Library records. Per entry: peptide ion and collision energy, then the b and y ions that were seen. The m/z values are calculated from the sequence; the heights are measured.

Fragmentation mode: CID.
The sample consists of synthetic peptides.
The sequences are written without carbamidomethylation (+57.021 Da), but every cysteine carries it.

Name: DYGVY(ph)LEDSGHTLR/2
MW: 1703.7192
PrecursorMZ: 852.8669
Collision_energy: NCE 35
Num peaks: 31
279.0975 7 b2
288.2030 7 y2
336.1190 18 b3
389.2507 13 y3
393.1987 4 y7 2+
435.1874 12 b4
514.2620 10 y9 2+
526.3096 10 y4
583.3311 26 y5
635.7768 27 y10 2+
670.3631 82 y6
678.2171 46 b5
685.3110 24 y11 2+
709.2690 4 b12 2+
713.8218 100 y12 2+
765.8110 16 b13 2+
785.3900 68 y7
791.3011 26 b6
795.3534 90 y13 2+
914.4326 50 y8
920.3438 29 b7
1027.5167 74 y9
1035.3707 28 b8
1122.4027 6 b9
1179.4242 3 b10
1270.5464 76 y10
1316.4830 15 b11
1369.6147 3 y11
1417.5308 5 b12
1426.6362 7 y12
1530.6149 9 b13

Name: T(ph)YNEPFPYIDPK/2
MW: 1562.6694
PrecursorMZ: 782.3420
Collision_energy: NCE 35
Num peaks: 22
244.1656 40 y2
345.0846 3 b2
359.1925 10 y3
440.2342 1 y7 2+
459.1275 4 b3
472.2766 7 y4
488.7606 2 y8 2+
553.2819 5 y9 2+
588.1701 13 b4
610.3033 7 y10 2+
635.3399 4 y5
685.2229 7 b5
691.8350 11 y11 2+
732.3926 59 y6
832.2913 7 b6
879.4611 5 y7
976.5139 47 y8
1092.4073 3 b8
1105.5564 18 y9
1205.4915 8 b9
1219.5994 9 y10
1320.5184 100 b10

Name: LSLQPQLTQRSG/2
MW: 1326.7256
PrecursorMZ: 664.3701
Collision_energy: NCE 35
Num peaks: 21
201.1234 8 b2
314.2074 21 b3
319.1725 4 y3
331.1850 4 y6 2+
395.2143 1 y7 2+
442.2660 20 b4
443.7407 10 y8 2+
447.2310 5 y4
507.7700 18 y9 2+
539.3188 2 b5
548.2787 13 y5
564.3120 32 y10 2+
583.3380 11 b10 2+
626.8541 16 b11 2+
780.4614 7 b7
789.4213 4 y7
881.5091 3 b8
886.4741 100 y8
1009.5677 1 b9
1014.5327 9 y9
1127.6167 1 y10

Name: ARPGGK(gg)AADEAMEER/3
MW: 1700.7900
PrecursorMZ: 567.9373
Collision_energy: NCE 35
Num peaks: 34
175.1190 15 y1
217.1057 4 y3 2+
228.1455 54 b2
282.6259 7 y4 2+
304.1616 68 y2
318.1445 7 y5 2+
325.1983 6 b3
341.1932 31 b6 2+
376.7117 36 b7 2+
382.2197 13 b4
412.2303 65 b8 2+
433.2041 40 y3
439.2412 19 b5
440.1793 17 y7 2+
469.7438 49 b9 2+
475.6978 23 y8 2+
511.2164 55 y9 2+
534.2651 61 b10 2+
564.2446 2 y4
632.2853 32 y10 2+
635.2817 100 y5
681.3791 33 b6
689.3068 10 y12 2+
699.8251 27 b13 2+
737.8332 57 y13 2+
752.4162 32 b7
764.3243 78 y6
815.8837 7 y14 2+
823.4533 24 b8
879.3513 76 y7
938.4802 3 b9
950.3884 42 y8
1021.4255 14 y9
1067.5228 2 b10